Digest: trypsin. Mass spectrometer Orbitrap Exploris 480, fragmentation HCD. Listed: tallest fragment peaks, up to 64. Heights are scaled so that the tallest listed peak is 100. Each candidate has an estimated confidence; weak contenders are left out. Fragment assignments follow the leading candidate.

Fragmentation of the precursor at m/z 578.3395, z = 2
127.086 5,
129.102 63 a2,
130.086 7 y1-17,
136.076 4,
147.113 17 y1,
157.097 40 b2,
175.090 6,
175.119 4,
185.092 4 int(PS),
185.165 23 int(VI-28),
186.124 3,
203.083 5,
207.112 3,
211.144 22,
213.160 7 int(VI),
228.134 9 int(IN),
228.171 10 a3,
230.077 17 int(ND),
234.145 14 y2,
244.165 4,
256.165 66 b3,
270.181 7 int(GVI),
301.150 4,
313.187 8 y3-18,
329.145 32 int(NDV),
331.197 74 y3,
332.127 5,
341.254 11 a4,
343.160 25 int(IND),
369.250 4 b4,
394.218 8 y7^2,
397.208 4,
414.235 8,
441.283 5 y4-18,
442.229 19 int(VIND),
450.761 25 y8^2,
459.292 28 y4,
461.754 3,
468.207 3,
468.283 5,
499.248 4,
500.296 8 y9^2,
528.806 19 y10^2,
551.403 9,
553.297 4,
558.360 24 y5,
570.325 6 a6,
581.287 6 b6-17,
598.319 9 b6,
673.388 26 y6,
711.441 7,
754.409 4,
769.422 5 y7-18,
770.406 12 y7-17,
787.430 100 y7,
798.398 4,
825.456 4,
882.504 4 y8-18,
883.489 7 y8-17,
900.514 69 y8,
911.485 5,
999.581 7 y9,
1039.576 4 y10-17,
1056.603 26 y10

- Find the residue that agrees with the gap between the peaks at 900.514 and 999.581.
  The gap comes to 99.067. The residue that fits is valine (V), residue mass 99.068.

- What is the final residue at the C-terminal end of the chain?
  Lysine (K).

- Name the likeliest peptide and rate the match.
  1. VGVINDVKPSK, probability 0.99

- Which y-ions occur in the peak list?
  y1, y2, y3, y4, y5, y6, y7, y8, y9 and y10.